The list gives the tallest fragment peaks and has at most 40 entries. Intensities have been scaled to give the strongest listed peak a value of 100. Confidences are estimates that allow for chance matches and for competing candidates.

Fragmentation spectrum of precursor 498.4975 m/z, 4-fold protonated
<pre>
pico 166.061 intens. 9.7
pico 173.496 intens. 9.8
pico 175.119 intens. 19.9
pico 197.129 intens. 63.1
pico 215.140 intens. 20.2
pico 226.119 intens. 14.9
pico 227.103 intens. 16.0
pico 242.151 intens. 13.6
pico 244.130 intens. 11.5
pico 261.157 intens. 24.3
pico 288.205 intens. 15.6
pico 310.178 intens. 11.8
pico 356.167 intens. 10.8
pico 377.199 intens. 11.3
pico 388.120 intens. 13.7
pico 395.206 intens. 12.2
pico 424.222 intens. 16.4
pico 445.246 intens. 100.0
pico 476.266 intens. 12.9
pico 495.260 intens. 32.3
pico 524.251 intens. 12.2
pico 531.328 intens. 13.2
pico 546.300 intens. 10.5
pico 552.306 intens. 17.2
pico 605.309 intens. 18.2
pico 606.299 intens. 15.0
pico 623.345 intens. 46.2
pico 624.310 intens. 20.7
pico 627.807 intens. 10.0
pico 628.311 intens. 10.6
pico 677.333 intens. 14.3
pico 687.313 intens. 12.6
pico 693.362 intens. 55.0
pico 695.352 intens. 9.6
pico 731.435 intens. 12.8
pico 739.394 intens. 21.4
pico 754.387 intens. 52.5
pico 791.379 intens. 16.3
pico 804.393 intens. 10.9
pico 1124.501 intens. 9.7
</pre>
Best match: LQFHNVKPEC[Carboxymethyl]LEAYNK
Certainty: confident, 99%
PTMs: carboxymethylation on C10; Formula: C89H135N23O27S; Error: -0.5 ppm; Explained intensity: 24%; Bonds covered: 8 of 15
Peak identities:
- 495.26: y4
- 261.16: y2
- 739.39: b6
- 624.31: y5
- 424.22: y3
- 606.30: y5-H2O
- 388.12: internal PEC[Carboxymethyl]
- 242.15: b2
- 244.13: y2-NH3
- 628.31: b10^2+ M+1
- 627.81: b10^2+
- 1124.50: y9

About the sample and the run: The origin of the sample is Sus scrofa. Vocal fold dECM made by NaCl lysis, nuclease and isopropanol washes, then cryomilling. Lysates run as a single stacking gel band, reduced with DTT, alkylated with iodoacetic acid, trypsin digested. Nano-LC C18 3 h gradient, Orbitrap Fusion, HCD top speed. The sample: material: vocal fold; treatment: decellularized. The digest was prepared with trypsin. What were the spectra measured on? Orbitrap Fusion.